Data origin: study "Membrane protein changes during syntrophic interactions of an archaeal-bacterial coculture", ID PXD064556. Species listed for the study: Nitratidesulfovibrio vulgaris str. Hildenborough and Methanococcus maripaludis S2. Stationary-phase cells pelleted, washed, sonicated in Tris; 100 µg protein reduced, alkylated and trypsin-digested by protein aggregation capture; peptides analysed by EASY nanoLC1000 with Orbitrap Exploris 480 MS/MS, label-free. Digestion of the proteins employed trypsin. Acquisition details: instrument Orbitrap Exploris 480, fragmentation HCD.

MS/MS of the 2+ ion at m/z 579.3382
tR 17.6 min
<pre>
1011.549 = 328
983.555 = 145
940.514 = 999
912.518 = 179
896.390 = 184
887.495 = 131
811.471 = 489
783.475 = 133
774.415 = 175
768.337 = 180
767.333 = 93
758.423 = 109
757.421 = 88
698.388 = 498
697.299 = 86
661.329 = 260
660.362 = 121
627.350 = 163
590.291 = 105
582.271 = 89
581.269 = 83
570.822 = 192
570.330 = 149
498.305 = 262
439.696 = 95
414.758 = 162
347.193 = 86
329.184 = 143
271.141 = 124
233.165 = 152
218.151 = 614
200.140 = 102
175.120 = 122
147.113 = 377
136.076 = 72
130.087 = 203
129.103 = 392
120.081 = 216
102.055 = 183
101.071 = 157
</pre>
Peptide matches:
- RIIDEALEAK - highly likely, 90%
Modifications: none; Monoisotopic mass: 1156.6452 Da; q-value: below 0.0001; Measured neutral mass: 1156.662 Da
Assigned peaks:
102.055	imm(E)
129.103	y1-H2O
130.087	y1-NH3
147.113	y1
200.140	y2-H2O
218.151	y2
329.184	y3-H2O
347.193	y3
498.305	b4
570.330	precursor-H2O 2+
570.822	precursor-NH3 2+
627.350	b5
660.362	y6
698.388	b6
783.475	a7
811.471	b7
912.518	a8
940.514	b8
983.555	y9-H2O
1011.549	b9